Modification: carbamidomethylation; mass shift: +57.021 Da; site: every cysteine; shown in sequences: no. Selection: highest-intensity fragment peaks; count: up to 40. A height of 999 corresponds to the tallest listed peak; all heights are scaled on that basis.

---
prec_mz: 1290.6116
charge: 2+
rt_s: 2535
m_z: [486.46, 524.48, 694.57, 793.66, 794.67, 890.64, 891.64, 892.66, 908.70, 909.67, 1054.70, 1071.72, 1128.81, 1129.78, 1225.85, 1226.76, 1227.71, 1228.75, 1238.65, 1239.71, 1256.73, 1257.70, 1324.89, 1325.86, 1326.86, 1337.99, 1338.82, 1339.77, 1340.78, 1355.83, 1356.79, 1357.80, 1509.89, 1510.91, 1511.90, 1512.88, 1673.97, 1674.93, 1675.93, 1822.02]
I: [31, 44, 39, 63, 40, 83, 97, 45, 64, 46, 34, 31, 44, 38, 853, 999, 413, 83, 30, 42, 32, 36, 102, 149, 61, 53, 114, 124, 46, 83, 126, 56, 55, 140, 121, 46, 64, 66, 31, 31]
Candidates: {"QQFVEQFYGQ(+0.98)VPGYDVAVDFSR": 0.80, "QQFVEQ(+0.98)FYGQVPGYDVAVDFSR": 0.10}
Localization is not certain.
From protein: General secretion pathway protein D (gspD, Q1D9E0)
Protein positions: 726-747
Observed mass: 2579.209 Da
Explained peaks for the leading candidate: 486.46 b4-NH3; 524.48 y4; 694.57 y6; 793.66 y7; 794.67 y7 iso1; 890.64 b7-NH3 or y8-H2O; 891.64 y8-NH3; 892.66 y8-NH3 iso1; 908.70 y8; 909.67 y8 iso1; 1054.70 y9-NH3; 1071.72 y9; 1128.81 y10; 1129.78 y10 iso1; 1225.85 y11; 1226.76 y21++; 1238.65 b10-H2O; 1239.71 b10-NH3; 1256.73 b10; 1324.89 y12; 1338.82 b11-NH3; 1355.83 b11; 1509.89 b13; 1510.91 y14; 1511.90 y14 iso1; 1673.97 y15; 1674.93 y15 iso1

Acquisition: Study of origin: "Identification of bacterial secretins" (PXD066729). The sample: organism: Myxococcus xanthus; strain: DK1622; material: cell envelope. Enzyme used for proteolysis: trypsin. Note that the data were acquired on LTQ Orbitrap Elite with CID fragmentation. Fragment m/z values are accurate only to about 0.5.